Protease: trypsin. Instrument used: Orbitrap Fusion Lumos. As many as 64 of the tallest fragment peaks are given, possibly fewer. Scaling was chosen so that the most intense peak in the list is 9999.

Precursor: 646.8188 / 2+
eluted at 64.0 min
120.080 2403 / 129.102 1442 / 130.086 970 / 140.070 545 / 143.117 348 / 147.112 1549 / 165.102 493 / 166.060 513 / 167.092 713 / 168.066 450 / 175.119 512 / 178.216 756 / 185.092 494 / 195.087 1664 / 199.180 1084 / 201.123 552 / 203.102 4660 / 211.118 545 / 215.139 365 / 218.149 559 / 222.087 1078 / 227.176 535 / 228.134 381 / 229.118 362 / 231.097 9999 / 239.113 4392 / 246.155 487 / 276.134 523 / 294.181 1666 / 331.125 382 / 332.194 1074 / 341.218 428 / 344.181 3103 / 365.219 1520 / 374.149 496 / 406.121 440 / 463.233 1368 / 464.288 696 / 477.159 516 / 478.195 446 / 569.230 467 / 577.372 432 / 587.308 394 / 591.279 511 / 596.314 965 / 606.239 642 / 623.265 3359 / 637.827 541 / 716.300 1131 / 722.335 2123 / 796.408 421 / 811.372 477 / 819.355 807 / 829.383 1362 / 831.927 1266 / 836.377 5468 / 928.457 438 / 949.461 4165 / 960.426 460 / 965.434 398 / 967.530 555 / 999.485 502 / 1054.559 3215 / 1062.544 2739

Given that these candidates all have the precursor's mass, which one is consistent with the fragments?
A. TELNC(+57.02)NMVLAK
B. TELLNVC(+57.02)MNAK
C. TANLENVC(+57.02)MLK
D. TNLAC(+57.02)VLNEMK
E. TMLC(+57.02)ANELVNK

Final answer: B, TELLNVC(+57.02)MNAK.

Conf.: 0.99
Identified fragments:
m/z 129.102: y(1)-H2O
m/z 130.086: y(1)-NH3
m/z 147.112: y(1)
m/z 199.180: int. LL-CO
m/z 201.123: y(2)-NH3
m/z 203.102: a(2)
m/z 218.149: y(2)
m/z 227.176: int. LL
m/z 228.134: int. LN
m/z 231.097: b(2)
m/z 332.194: y(3)
m/z 341.218: int. LLN
m/z 344.181: b(3)
m/z 374.149: int. NVC(+57.02)
m/z 406.121: int. C(+57.02)MN
m/z 463.233: y(4)
m/z 477.159: int. C(+57.02)MNA
m/z 606.239: y(5)-NH3
m/z 623.265: y(5)
m/z 722.335: y(6)
m/z 819.355: y(7)-NH3
m/z 836.377: y(7)
m/z 949.461: y(8)
m/z 1062.544: y(9)